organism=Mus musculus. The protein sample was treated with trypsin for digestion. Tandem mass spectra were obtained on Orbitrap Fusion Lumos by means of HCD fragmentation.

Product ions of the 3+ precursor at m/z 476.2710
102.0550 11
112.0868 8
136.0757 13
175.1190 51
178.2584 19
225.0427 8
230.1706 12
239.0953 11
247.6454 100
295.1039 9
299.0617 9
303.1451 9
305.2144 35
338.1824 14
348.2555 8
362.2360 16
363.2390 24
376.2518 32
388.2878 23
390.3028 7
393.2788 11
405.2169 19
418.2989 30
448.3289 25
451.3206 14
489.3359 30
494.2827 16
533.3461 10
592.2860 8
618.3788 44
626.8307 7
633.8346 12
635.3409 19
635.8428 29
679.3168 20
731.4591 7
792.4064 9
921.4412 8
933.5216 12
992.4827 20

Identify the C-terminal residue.
R, that is, arginine.

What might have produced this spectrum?
(+304.21)-LAELSDYRR [confident]

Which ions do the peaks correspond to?
y1 175.12 | y3 494.28 | y3++ 247.65 | y6++ 405.22 | b1 418.30 | b2 489.34 | b3 618.38 | b4 731.46 | b6 933.52 | y4-NH3 592.29 | y5-NH3 679.32 | y6-NH3 792.41 | y7-NH3 921.44 | y8-NH3 992.48 | a1 390.30 | imm E 102.06 | imm R-NH3 112.09 | imm Y 136.08 | tag ion 305.21

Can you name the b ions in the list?
b1, b2, b3, b4 and b6.

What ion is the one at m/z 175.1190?
The identity of the m/z 175.1190 peak is y1: the last residue (R), charge 1+.